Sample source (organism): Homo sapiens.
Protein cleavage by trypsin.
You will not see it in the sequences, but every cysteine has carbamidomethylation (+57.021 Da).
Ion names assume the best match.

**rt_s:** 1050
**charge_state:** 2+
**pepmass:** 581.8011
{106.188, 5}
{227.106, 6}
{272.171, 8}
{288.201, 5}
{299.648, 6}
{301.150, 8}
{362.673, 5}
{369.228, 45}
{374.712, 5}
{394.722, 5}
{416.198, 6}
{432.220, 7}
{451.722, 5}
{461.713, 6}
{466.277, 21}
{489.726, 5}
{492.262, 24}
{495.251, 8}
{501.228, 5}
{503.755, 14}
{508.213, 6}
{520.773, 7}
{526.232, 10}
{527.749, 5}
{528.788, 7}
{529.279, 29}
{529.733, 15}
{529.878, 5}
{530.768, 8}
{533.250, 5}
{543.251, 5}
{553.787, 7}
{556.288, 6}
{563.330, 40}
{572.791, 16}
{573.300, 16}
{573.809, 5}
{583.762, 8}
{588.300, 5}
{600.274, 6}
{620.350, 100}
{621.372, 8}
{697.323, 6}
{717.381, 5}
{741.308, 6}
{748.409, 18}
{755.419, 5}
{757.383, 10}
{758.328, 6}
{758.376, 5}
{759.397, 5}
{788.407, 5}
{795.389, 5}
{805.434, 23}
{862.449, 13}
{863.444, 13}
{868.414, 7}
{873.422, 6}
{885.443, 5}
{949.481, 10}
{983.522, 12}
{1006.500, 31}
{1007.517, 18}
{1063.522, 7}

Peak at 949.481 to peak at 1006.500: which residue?
The match is glycine (G): gap 57.019, residue mass 57.021.

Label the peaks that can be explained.
272.171: y2 +PR
369.228: y3 +P
466.277: y4 +P
563.330: y5 +P
620.350: y6 +G
748.409: y7 +Q
374.712: y7^2+
805.434: y8 +G
862.449: y9 +G
949.481: y10 +S
1006.500: y11 +G
503.755: y11^2+
301.150: b4
543.251: b7 +GGQ
600.274: b8 +G
697.323: b9 +P
788.407: y8-NH3
526.232: b7-NH3
873.422: b11-H2O
572.791: precursor-H2O^2+

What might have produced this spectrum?
GVGSGGQGPPPPR (99%)

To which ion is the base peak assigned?
The ion y6 gives the peak at m/z 620.350; it corresponds to the last 6 residues (GPPPPR), charge 1+.

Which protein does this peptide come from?
Protein PRRC2A (PRRC2A, P48634), residues 905 to 917.